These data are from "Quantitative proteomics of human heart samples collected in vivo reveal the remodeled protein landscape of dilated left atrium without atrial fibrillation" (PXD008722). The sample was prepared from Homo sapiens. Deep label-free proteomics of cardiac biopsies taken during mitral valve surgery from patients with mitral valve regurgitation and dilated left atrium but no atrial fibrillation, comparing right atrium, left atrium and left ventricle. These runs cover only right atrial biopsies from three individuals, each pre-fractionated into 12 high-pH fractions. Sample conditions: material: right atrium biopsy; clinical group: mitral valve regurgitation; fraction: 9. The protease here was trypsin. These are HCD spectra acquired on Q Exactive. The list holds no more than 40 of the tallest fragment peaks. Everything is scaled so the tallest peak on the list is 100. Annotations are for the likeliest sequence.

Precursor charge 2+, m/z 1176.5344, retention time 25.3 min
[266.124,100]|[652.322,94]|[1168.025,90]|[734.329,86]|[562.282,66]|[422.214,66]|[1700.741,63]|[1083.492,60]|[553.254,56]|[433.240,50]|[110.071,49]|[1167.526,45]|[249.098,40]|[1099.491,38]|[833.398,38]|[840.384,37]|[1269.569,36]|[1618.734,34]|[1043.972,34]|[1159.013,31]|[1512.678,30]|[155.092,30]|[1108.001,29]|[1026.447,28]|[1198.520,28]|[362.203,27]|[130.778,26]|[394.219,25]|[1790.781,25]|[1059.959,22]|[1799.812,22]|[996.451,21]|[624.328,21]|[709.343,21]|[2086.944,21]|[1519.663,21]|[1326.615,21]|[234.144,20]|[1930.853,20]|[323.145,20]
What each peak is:
234.144,y2
362.203,y3
433.240,y4
562.282,y5
734.329,y7
833.398,y8
1083.492,y10
1198.520,y11
1326.615,y12
1512.678,y14
1700.741,y16
1799.812,y17
1930.853,y18
2086.944,y20
1043.972,y20^2
1108.001,y21^2
266.124,b2
323.145,b3
422.214,b4
553.254,b5
652.322,b6
709.343,b7
840.384,b8
1026.447,b10
1269.569,b12
1519.663,b14
1618.734,b15
1790.781,b17
1059.959,b20^2
1099.491,y21-NH3^2
249.098,b2-NH3
394.219,a4
624.328,a6
1167.526,precursor-H2O^2
1168.025,precursor-NH3^2
110.071,imm H
Proposed peptide: HQGVMVGMGQ[+0.9840]KDSYVGDEAQSK
How sure: good, 95%
Runners-up: none in contention
PTMs: deamidation on Q10; Calculated monoisotopic mass: 2351.0522 Da; Share of listed intensity explained: 93%; Bonds covered: 17 of 21